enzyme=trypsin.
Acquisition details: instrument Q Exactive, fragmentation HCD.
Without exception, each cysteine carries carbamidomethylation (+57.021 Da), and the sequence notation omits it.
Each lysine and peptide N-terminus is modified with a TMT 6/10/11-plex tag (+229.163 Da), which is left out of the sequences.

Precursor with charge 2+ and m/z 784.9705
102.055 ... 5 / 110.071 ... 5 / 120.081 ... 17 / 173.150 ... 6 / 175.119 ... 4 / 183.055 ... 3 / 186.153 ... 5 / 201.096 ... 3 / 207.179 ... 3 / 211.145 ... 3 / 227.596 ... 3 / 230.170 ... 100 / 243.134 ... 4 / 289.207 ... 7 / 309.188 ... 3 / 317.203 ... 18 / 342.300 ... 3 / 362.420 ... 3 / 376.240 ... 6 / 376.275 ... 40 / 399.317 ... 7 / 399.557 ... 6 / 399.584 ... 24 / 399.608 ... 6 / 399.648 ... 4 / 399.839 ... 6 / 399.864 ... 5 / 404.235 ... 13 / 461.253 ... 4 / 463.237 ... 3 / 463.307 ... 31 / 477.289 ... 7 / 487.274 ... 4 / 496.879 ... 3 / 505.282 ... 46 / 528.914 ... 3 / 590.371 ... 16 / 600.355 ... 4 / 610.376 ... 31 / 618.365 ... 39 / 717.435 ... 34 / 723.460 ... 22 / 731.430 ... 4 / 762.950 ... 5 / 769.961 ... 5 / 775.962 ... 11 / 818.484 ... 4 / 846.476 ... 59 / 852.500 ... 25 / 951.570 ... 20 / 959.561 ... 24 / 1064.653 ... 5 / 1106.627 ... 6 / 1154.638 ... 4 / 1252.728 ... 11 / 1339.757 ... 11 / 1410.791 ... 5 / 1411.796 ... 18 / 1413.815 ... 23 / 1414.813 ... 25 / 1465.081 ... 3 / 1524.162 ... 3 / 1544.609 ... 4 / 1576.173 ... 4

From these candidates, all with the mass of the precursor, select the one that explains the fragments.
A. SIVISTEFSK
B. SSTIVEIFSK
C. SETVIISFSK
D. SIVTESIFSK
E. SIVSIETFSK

Option B.

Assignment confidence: 0.99
Peaks accounted for:
E immonium: 102.055
F immonium: 120.081
tag ion: 230.170
EI internal: 243.134
a_1: 289.207
b_1: 317.203
a_2: 376.240
y_1: 376.275
b_2: 404.235
y_2: 463.307
a_3: 477.289
b_3-H2O: 487.274
b_3: 505.282
a_4: 590.371
b_4-H2O: 600.355
y_3: 610.376
b_4: 618.365
b_5: 717.435
y_4: 723.460
precursor-H2O(2+): 775.962
a_6: 818.484
b_6: 846.476
y_5: 852.500
y_6: 951.570
b_7: 959.561
y_7: 1064.653
b_8: 1106.627
y_9: 1252.728